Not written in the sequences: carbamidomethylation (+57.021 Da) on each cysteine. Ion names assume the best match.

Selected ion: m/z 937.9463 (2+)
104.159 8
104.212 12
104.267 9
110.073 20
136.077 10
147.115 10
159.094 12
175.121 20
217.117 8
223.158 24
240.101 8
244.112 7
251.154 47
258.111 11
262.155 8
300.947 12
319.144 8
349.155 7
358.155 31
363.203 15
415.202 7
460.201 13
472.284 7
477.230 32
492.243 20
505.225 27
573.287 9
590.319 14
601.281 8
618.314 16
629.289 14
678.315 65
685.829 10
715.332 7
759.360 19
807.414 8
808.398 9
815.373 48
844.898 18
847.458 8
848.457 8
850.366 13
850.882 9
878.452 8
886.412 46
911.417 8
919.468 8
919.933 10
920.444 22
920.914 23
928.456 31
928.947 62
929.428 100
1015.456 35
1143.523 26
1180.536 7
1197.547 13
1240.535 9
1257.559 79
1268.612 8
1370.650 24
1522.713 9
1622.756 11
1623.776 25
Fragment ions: 110.073 (imm H); 159.094 (imm W); 175.121 (y(1)); 240.101 (int(QE-H2O)); 244.112 (b(2)); 258.111 (int(QE)); 262.155 (y(2)); 319.144 (int(GNF)); 358.155 (b(3)); 363.203 (y(3)); 477.230 (a(4)); 492.243 (y(4)); 505.225 (b(4)); 590.319 (a(5)); 601.281 (b(5)-NH3); 618.314 (b(5)); 629.289 (y(11)++); 678.315 (y(6)); 685.829 (y(12)++); 715.332 (b(6)-NH3); 759.360 (y(13)++); 815.373 (y(7)); 844.898 (y(15)++); 850.882 (b(15)++); 886.412 (y(8)); 929.428 (p-NH3++); 1015.456 (y(9)); 1143.523 (y(10)); 1180.536 (b(10)-NH3); 1197.547 (b(10)); 1240.535 (y(11)-NH3); 1257.559 (y(11)); 1370.650 (y(12))
Interpretation: WGNFINQEAHGEETSR, highly likely
PTMs: none; Explained intensity: 63%; Cleavages seen: 14 of 15; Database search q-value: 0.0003; Species: Carnobacterium divergens; Measured neutral mass: 1873.878 Da; Stretches of unproven order: G11-E12

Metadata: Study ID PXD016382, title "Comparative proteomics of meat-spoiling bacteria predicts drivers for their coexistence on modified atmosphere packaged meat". The sample: material: bacterial cells; medium: meat simulation medium; time: exponential growth phase. Proteolytic enzyme: trypsin. Spectra were acquired by HCD fragmentation; the instrument was Q Exactive HF-X.